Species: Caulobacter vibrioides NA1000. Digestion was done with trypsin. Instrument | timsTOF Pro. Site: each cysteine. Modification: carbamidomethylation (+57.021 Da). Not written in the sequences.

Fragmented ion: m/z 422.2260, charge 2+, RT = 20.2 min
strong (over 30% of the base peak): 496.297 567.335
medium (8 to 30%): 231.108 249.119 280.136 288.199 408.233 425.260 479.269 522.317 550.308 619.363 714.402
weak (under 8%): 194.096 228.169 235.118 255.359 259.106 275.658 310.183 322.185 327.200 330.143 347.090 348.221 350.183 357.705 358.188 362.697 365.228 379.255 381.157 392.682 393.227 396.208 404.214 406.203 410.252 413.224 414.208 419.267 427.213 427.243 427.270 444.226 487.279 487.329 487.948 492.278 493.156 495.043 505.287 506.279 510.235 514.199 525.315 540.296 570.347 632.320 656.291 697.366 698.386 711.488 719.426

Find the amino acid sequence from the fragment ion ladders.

Neutral mass 842.437 Da (precursor m/z 422.2260, 2+).

y ions, from the C-terminus, starting at water plus a proton (19.018):
y2 288.199: +269.181 = perhaps L/I + R (order unknown)
y3 425.260: +137.061 = H
y4 496.297: +71.037 = A
y5 567.335: +71.038 = A
y6 714.402: +147.067 = F
Mass difference, last y ion to MH+: 129.04 = E

These singly charged ions give only part of the sequence: EFAAH[gap 269.181].

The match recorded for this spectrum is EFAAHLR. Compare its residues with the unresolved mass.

269.181: LR, 269.185 by calculation
The peptide's calculated mass is 842.440 Da.

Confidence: secure
Peak labels:
249.119	a2
259.106	b2-H2O
275.658	y5-NH3++
288.199	y2
322.185	int AHL
330.143	b3-H2O
357.705	y6++
408.233	y3-NH3
413.224	precursor-H2O++
425.260	y3
479.269	y4-NH3
496.297	y4
550.308	y5-NH3
567.335	y5
714.402	y6